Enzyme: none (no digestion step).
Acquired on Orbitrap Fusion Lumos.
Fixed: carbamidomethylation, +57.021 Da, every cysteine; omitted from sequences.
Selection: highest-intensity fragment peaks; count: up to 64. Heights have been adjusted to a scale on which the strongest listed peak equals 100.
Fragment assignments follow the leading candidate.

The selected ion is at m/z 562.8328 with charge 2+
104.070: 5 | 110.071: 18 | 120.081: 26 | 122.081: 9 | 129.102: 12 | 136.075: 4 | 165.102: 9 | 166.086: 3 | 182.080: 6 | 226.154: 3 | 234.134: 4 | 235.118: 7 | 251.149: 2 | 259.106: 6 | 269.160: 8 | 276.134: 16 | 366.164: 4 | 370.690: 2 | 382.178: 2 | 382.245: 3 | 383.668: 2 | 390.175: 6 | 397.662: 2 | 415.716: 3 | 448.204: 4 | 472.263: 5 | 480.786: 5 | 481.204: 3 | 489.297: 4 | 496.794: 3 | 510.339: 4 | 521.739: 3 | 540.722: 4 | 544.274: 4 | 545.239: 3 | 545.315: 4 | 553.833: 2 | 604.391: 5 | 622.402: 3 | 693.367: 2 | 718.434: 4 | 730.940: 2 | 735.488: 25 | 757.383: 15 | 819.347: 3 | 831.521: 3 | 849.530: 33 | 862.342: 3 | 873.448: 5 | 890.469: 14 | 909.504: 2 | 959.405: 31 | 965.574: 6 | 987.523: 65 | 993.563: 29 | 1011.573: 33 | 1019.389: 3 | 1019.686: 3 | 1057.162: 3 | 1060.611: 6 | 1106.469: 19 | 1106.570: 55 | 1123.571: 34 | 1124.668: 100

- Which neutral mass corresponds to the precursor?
  Multiplying (m/z − 1.00728) by 2 gives a neutral mass of 1123.651 Da.

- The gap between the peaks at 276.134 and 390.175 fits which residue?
  Observed 114.041, residue mass 114.043, matched to asparagine (N).

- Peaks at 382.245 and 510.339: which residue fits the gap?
  Spacing 128.094 -> lysine (K), residue mass 128.095.

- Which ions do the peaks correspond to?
  849.53 = y7, 993.56 = b8, 120.08 = Imm-F, 735.49 = y6, 110.07 = Imm-H, 276.13 = b2, 269.16 = y2, 965.57 = a8, 259.11 = b2-NH3, 390.18 = b3, 480.79 = y8-NH3^2, 604.39 = internal-PKKLH, 489.30 = y8^2, 510.34 = y4, 382.25 = y3, 251.15 = y2-H2O

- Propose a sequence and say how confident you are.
  FQNPKKLHL
Posterior probability: 99%
Other possibilities: nothing close

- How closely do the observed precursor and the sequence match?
  Error in ppm: +0.7 (calculated m/z 562.8324).

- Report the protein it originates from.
  Activating signal cointegrator 1 complex subunit 1 (ASCC1, Q8N9N2, Homo sapiens), residues 200 to 208.